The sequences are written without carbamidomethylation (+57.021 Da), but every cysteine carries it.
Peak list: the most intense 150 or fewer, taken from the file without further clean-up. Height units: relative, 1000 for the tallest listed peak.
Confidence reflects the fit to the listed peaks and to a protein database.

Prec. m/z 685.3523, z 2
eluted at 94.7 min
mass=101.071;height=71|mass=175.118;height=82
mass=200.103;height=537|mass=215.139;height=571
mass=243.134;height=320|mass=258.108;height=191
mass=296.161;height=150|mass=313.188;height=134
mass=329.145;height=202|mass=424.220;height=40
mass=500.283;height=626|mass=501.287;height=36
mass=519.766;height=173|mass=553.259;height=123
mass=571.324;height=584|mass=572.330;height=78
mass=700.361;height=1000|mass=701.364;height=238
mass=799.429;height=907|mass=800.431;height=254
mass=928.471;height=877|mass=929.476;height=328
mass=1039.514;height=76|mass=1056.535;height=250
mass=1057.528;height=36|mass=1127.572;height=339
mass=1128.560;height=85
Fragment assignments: y1 +R at 175.118, y4 +PVE at 500.283, y5 +A at 571.324, y6 +E at 700.361, y7 +V at 799.429, y8 +E at 928.471, y9 +Q at 1056.535, y10 +A at 1127.572, b2 +EL at 243.134, y9-NH3 at 1039.514, y9-H2O++ at 519.766, b3-H2O at 296.161, b4-H2O at 424.220, b5-H2O at 553.259, a2 at 215.139, internal-AQ at 200.103, internal-QE at 258.108, internal-LAQ at 313.188, internal-AQE at 329.145, imm Q at 101.071, y4 13C at 501.287, y5 13C at 572.330, y6 13C at 701.364, y7 13C at 800.431, y8 13C at 929.476
Candidates, best first:
- ELAQEVEAPVER (prob. 99%)
Modified residues: none
Formula: C58H96N16O22
Calculated monoisotopic mass: 1368.6885 Da
Bond coverage: 8 of 11
Protein match: Translation initiation factor IF-2 (infB, Q88DV7)
Residues: 8-19
Organism: Pseudomonas putida
Precursor neutral mass: 1368.690 Da
Order not fixed by the main ion series: E1-L2, P9-E11

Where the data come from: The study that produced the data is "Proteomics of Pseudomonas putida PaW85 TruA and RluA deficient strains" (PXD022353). Sampled organism(s): Pseudomonas putida KT2440. Conditions of this sample: strain: PaW85 (KT2440 isogenic); material: whole cells; genotype: rluA deletion; medium: M9 glucose + casamino acids; time: mid-log phase. Cleaved with trypsin. The measurements were made on LTQ Orbitrap XL.